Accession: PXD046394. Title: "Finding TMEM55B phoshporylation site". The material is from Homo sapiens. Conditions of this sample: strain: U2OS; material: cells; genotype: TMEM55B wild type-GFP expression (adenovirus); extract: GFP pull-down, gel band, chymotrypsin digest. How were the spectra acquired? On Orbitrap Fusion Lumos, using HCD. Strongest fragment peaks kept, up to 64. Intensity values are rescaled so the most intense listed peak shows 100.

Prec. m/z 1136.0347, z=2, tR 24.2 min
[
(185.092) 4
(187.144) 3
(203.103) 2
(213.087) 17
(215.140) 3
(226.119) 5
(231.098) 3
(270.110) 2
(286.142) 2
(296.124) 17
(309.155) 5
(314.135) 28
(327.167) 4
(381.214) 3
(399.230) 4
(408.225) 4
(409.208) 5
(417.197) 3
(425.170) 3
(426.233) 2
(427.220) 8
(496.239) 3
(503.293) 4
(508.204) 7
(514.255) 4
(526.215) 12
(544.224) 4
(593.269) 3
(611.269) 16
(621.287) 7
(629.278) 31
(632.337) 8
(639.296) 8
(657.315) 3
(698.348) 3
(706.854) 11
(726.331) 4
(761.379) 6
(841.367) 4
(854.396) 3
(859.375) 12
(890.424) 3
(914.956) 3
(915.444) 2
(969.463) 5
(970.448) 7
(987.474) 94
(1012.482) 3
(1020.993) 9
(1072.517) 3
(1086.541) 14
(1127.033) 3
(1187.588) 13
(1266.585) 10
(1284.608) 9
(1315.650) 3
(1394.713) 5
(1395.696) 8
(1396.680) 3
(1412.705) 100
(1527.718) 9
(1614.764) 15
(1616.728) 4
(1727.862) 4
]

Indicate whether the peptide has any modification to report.
No, there is none to report.

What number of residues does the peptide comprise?
20 residues long.

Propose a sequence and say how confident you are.
ETPDTLSDPQTVPEEEREAK
ID confidence: 99%

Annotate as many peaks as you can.
y12+ 1412.705 | y8+ 987.474 | int PDTLSD 629.278 | int TPD 314.135 | int TPD-H2O 296.124 | b2-H2O+ 213.087 | y14+ 1614.764 | y9+ 1086.541 | y10+ 1187.588 | b8+ 859.375 | b5-H2O+ 526.215 | y12++ 706.854 | b12-H2O+ 1266.585 | y18++ 1020.993 | y13+ 1527.718 | b12+ 1284.608 | y5+ 632.337 | int PDTL 427.220 | b6-H2O+ 639.296 | y12-NH3+ 1395.696 | y8-NH3+ 970.448 | y6+ 761.379 | int PQ 226.119 | int PQT-H2O 309.155 | y12-H2O+ 1394.713 | y8-H2O+ 969.463 | y4+ 503.293 | b7-H2O+ 726.331 | int PQT 327.167 | y15+ 1727.862 | int PDTLS 514.255 | b5+ 544.224 | b8-H2O+ 841.367 | b6+ 657.315 | prec-H2O++ 1127.033 | y16++ 914.956 | b2+ 231.098 | int DTLS 417.197 | int TL 215.140 | y11+ 1315.650 | y18-NH3++ 1012.482 | y7+ 890.424 | y12-NH3++ 698.348 | b4-H2O+ 425.170 | int TL-CO 187.144 | int PQTV 426.233 | a2+ 203.103

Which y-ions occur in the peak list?
y4, y5, y6, y7, y8, y9, y10, y11, y12, y13, y14, y15, y16 and y18.